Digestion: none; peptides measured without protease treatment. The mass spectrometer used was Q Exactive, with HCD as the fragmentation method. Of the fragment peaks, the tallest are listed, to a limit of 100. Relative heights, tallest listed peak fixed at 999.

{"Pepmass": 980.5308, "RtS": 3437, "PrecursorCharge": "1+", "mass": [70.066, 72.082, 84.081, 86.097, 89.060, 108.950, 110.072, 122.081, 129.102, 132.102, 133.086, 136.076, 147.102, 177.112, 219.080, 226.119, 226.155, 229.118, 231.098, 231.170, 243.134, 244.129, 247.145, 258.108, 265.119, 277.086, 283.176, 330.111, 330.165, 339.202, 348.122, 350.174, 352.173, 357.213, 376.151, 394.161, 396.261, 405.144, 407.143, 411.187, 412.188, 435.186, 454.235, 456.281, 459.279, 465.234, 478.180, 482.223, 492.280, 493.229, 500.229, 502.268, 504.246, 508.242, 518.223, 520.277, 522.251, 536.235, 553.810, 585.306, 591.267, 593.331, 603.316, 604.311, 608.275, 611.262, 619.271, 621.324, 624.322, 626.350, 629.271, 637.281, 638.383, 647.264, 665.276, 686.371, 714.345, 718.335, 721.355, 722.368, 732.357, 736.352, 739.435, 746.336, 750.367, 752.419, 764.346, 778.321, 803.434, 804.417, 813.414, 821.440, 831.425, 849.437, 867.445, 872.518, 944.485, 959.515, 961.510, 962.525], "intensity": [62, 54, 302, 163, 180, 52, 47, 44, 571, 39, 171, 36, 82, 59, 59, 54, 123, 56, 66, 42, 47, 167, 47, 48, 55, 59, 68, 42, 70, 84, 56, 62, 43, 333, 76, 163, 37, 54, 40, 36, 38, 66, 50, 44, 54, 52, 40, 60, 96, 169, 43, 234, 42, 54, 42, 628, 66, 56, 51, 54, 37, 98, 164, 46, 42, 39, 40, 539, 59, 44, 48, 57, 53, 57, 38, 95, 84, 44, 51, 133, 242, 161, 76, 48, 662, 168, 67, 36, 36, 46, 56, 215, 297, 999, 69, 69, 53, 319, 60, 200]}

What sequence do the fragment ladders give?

Converting the precursor at m/z 980.5308 (1+) to neutral mass gives 979.524 Da.

y-ion series, C-terminus onward, starting at 19.018 (water plus a proton):
y1 132.102: +113.084 = L/I
y2 231.170: +99.068 = V
y(n) 624.322: +393.152 = a gap, left open
y(n) 752.419: +128.097 = K
y(n) 867.445: +115.026 = D
Intact peptide (MH+) less the final y ion: 113.09 = L/I

The b ladder begins at 1.007 (a proton) and is read from the N-terminus:
b2 229.118: +228.111 = a gap that may be D + L/I, or E + V, or M + P (this step gives no order)
b3 357.213: +128.095 = K
b4 520.277: +163.064 = Y
b5 621.324: +101.047 = T
b6 750.367: +129.043 = E
b7 849.437: +99.070 = V
Mass difference, last b ion to MH+ minus H2O: 113.08 = L/I

The sequence assigned to this spectrum is IDKYTEVL, and its computed mass is 979.523 Da. The steps do not tell L from I, so the letters chosen there are not shown by the ladders.

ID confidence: 0.99
Matched peaks:
ion	m/z
imm(V)	72.082
imm(K-NH3)	84.081
imm(L/I)	86.097
y1+	132.102
imm(Y)	136.076
b2+	229.118
TE internal	231.098
y2+	231.170
DK internal	244.129
YT internal	265.119
TEV internal	330.165
b3+	357.213
YTE-H2O internal	376.151
YTE internal	394.161
a4+	492.280
YTEV internal	493.229
b4-H2O+	502.268
DKYT internal	508.242
b4+	520.277
a5+	593.331
b5-H2O+	603.316
b5+	621.324
y5+	624.322
a6+	722.368
b6-H2O+	732.357
b6+	750.367
y6+	752.419
a7+	821.440
b7-H2O+	831.425
b7+	849.437
y7+	867.445
precursor-H2O+	962.525